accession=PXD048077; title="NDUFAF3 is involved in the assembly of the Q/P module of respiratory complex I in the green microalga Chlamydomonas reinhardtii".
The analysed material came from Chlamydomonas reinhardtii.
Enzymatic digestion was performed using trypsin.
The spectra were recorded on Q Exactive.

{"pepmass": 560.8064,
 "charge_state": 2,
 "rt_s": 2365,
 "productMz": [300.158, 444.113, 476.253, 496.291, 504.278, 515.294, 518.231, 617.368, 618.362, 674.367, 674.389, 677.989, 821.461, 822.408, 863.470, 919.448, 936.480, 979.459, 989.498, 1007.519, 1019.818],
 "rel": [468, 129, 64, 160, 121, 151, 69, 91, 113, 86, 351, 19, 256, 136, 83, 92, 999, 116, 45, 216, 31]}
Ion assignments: y4 = 504.278, y5 = 617.368, y6 = 674.389, y7 = 821.461, y8 = 936.480, y9 = 1007.519, b3 = 300.158, y8-NH3 = 919.448, y9-H2O = 989.498
Top candidate: LADFGLSELR
Conf.: secure
Monoisotopic mass: 1119.5924 Da
Precursor mass error: +5.2 ppm
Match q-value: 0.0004
Protein match: Protein kinase domain-containing protein (CHLRE_06g274550v5, A0A2K3DNJ6)
Location: 891-900
Organism: Chlamydomonas reinhardtii
Neutral mass: 1119.598 Da
Stretches of unproven order: S7-R10